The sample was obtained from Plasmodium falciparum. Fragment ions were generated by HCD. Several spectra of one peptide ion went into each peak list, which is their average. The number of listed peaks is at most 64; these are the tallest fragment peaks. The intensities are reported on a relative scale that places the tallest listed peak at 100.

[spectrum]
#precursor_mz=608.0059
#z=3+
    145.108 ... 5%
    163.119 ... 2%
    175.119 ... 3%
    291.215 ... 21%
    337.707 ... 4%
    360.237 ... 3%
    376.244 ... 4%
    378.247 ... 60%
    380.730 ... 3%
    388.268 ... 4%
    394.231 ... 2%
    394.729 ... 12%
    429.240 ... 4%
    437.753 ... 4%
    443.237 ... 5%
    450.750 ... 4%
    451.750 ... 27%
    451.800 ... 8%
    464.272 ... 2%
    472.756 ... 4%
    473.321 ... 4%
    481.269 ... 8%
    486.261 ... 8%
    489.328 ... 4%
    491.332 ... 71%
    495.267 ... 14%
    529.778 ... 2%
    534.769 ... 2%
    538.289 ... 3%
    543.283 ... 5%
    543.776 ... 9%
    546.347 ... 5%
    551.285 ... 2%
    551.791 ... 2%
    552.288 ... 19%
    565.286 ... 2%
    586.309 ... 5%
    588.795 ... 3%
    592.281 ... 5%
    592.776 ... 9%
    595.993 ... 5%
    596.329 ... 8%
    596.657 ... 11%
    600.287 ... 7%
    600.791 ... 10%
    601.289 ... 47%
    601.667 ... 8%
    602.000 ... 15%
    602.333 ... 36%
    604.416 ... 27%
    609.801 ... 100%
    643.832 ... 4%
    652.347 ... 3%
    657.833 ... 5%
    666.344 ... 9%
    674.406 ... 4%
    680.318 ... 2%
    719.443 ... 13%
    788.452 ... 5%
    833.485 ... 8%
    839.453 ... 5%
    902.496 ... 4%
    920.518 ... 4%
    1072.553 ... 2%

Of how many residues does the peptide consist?
Number of residues: 12.

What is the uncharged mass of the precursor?
1820.996 Da. Working: subtract the proton mass 1.00728 from the m/z, then multiply by 3.

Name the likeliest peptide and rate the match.
[+144.1021]-K[+144.1021]EQNNSNDILSK[+144.1021]
Posterior probability: 99%

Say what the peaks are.
| m/z | ion |
|---|---|
| 145.108 | intact tag |
| 291.215 | y(1) |
| 337.707 | b(3)²⁺ |
| 360.237 | y(2)-H2O |
| 378.247 | y(2) |
| 394.729 | b(4)²⁺ |
| 429.240 | int(DILS) |
| 443.237 | b(5)-NH3²⁺ |
| 451.750 | b(5)²⁺ |
| 473.321 | y(3)-H2O |
| 486.261 | b(6)-H2O²⁺ |
| 491.332 | y(3) |
| 495.267 | b(6)²⁺ |
| 543.283 | b(7)-H2O²⁺ |
| 543.776 | b(7)-NH3²⁺ |
| 546.347 | b(2) |
| 552.288 | b(7)²⁺ |
| 600.791 | b(8)-H2O²⁺ |
| 601.289 | b(8)-NH3²⁺ |
| 602.000 | prec-H2O³⁺ |
| 602.333 | prec-NH3³⁺ |
| 604.416 | y(4) |
| 609.801 | b(8)²⁺ |
| 657.833 | b(9)-NH3²⁺ |
| 666.344 | b(9)²⁺ |
| 674.406 | b(3) |
| 719.443 | y(5) |
| 788.452 | b(4) |
| 833.485 | y(6) |
| 902.496 | b(5) |
| 920.518 | y(7) |

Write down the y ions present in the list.
y1, y2, y3, y4, y5, y6 and y7.

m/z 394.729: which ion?
The m/z 394.729 peak is b(4)²⁺, meaning the first 4 residues (KEQN), charge 2+.

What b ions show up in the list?
b2, b3, b4, b5, b6, b7, b8 and b9.